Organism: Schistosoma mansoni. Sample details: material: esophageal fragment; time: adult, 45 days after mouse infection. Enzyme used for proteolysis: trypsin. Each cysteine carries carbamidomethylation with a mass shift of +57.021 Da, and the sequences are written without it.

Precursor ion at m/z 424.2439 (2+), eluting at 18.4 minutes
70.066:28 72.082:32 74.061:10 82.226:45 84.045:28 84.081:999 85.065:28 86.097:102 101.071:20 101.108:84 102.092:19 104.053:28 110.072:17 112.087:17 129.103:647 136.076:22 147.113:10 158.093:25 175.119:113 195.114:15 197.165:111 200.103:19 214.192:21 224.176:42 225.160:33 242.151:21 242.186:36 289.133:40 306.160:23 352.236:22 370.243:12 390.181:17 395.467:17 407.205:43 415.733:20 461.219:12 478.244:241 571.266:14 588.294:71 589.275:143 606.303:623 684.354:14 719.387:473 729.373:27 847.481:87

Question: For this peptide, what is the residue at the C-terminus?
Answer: Arginine [R].

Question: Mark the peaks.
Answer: y1 +R at 175.12; y2 +M at 306.16; y3 +T at 407.21; y4 +A at 478.24; y5 +Q at 606.30; y6 +L at 719.39; b2 +KL at 242.19; b3 +Q at 370.24; y1-NH3 at 158.09; y2-NH3 at 289.13; y3-NH3 at 390.18; y4-NH3 at 461.22; y5-H2O at 588.29; y5-NH3 at 589.28; b2-H2O at 224.18; b2-NH3 at 225.16; b3-H2O at 352.24; a1 at 101.11; a2 at 214.19; parent-NH3++ at 415.73; parent at 847.48; internal QA at 200.10; internal LQ at 242.15; immonium T at 74.06; immonium Q-NH3 at 84.05; immonium K-NH3 at 84.08; immonium L/I at 86.10; immonium Q at 101.07; immonium M at 104.05; immonium R-NH3 at 112.09

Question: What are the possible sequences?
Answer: {"KLQATMR": 0.99}

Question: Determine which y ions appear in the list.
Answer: y1, y2, y3, y4, y5 and y6.